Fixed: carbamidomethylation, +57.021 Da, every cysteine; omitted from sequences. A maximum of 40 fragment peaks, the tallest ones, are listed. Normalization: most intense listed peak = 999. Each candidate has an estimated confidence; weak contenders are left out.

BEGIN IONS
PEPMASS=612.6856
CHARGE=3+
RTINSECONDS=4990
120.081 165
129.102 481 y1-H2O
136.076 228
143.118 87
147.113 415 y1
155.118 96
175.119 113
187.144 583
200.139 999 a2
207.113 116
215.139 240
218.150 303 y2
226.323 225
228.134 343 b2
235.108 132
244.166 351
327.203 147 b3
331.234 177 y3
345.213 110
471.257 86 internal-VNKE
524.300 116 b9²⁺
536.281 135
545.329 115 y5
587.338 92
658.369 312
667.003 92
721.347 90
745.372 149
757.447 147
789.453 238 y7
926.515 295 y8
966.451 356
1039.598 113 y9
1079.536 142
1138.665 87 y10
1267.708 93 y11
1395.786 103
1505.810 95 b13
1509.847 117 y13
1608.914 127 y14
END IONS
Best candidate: NLVNKEVLHMLVDLAK
Posterior probability: 99%
Intensity explained: 52%; Cleavages seen: 11 of 15; Protein's organism: Rattus norvegicus; Observed mass: 1835.035 Da; Order not fixed by the main ion series: N1-L2, N4-K5, M10-L11, V12-D13
Another precursor seems to contribute: GLEHVTVDDLVAEITPK (3+), giving 244.166: y2 | 345.213: y3 | 536.281: b5 | 587.338: y5 | 757.447: y7 | 966.451: b9 | 1079.536: b10

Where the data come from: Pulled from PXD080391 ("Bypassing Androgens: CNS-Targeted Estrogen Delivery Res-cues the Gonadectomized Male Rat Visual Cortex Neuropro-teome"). Material from Rattus norvegicus was analysed. The study asks how androgen deprivation by orchiectomy changes the visual cortex proteome of male Brown Norway rats. It also tests whether brain-targeted estradiol delivery from DHED prodrug eye drops reverses these changes. The discovery comparison is intact (naive) versus orchiectomized rats, n=5 each; a second set compares orchiectomized rats given DHED or vehicle eye drops for 21 days. Sample conditions: strain: Brown Norway; material: visual cortex. Proteolysis: trypsin. The instrument was Orbitrap Exploris 480.